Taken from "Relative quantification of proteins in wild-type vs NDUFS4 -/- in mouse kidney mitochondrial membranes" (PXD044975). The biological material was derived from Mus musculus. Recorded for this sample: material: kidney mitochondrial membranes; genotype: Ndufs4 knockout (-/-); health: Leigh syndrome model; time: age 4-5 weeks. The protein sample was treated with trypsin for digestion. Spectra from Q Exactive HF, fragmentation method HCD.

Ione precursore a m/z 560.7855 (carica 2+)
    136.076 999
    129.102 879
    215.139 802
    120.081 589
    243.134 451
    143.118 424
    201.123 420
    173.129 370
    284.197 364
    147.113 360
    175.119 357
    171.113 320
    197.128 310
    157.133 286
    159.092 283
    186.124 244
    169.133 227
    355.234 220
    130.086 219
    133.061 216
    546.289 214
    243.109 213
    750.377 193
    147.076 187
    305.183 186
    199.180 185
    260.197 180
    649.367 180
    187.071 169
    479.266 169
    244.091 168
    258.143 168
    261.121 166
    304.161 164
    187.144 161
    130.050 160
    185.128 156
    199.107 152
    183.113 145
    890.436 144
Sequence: QLEPSDYLR
How sure: possible
Alternatives: QSRGEDTSLK (unlikely)
Interpreted peaks under the best match: 136.076 -> Y immonium, 175.119 -> y1, 750.377 -> y6